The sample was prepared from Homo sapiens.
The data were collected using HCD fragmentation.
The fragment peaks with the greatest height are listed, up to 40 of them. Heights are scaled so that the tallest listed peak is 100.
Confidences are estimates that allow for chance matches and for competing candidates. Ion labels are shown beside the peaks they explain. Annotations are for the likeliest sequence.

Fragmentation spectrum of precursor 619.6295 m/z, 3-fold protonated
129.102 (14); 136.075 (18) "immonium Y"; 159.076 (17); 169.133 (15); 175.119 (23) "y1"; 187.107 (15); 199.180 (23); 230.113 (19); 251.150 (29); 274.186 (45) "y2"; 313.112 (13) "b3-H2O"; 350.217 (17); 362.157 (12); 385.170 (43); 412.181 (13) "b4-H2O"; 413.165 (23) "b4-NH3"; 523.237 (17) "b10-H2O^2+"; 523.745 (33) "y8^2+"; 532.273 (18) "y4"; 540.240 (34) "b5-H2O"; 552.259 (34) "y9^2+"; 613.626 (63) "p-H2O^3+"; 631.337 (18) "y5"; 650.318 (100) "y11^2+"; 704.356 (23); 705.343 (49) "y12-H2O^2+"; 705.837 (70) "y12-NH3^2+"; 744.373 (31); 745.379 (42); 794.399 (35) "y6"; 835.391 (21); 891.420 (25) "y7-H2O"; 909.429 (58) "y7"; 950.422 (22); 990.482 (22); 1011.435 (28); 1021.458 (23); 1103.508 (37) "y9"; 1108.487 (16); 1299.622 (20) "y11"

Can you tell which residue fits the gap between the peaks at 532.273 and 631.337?
Here the gap is 99.064, a match for valine (V) with its residue mass of 99.068.

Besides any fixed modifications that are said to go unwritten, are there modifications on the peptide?
Nope.

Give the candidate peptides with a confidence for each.
- QSDVQPVGHDYVEEVR (confidence 99%)

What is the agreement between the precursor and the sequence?
A theoretical m/z of 619.6306 puts the error at -1.8 ppm.

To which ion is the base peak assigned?
m/z: 650.318 | Ion: y11^2+ | Description: the last 11 residues (PVGHDYVEEVR), charge 2+